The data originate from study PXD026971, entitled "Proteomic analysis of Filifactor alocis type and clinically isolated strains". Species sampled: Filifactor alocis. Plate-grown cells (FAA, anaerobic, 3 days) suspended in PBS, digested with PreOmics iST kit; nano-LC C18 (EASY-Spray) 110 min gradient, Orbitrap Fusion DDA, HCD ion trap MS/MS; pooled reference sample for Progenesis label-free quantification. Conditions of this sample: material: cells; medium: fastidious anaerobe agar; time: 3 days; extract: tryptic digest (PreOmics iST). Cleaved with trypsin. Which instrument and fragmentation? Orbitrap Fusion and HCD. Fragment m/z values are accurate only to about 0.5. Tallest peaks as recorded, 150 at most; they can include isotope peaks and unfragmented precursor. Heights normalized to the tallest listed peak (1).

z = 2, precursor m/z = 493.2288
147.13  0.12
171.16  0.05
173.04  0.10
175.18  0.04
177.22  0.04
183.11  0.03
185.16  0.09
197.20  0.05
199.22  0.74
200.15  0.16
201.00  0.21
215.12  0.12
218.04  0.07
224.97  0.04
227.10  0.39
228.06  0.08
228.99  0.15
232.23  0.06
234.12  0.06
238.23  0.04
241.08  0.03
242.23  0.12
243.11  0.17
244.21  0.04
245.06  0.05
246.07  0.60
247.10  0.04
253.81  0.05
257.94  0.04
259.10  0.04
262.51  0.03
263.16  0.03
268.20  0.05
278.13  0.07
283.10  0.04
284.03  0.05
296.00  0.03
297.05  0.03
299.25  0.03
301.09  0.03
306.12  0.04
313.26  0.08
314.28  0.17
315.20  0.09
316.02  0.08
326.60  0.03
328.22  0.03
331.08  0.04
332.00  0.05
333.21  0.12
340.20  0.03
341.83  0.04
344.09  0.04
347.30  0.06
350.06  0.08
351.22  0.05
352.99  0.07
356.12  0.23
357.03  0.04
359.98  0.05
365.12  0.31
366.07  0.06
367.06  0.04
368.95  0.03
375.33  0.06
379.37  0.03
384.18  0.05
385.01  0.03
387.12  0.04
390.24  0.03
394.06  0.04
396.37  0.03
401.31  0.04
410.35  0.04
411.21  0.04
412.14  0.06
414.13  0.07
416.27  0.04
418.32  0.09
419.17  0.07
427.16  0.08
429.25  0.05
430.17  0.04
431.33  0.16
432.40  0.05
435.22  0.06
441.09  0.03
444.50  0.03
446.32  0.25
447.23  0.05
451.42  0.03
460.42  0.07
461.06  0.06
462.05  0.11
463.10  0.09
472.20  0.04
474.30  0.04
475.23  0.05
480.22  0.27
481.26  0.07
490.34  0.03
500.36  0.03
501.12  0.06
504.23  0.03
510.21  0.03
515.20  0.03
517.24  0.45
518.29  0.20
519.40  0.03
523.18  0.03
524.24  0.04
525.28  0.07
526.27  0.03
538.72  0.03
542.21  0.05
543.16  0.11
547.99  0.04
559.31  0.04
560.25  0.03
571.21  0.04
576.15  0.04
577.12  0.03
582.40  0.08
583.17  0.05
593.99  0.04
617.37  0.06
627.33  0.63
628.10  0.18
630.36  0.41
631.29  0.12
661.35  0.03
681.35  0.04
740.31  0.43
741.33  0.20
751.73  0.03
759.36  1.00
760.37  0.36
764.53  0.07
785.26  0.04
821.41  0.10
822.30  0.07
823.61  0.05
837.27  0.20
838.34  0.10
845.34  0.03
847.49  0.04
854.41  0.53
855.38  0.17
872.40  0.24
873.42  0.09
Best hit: MNIFDSMK
Reliability: 99%
Modifications: none
Error: +2.2 ppm
Share of listed intensity explained: 26%
Backbone bonds with an ion: 7 of 7
Source protein: Phosphate acetyltransferase (pta, D6GQG5)
Protein positions: 1-8
Protein's organism: Filifactor alocis
Measured neutral mass: 984.443 Da
Peak labels:
627.33,y5
246.07,b2
854.41,y7
740.31,y6
365.12,y3
480.22,y4
741.33,y6 M+1
855.38,y7 M+1
314.28,y5^2+
228.99,b2-17
147.13,y1
821.41,b7-18
481.26,y4 M+1
278.13,y2
218.04,a2
366.07,y3 M+1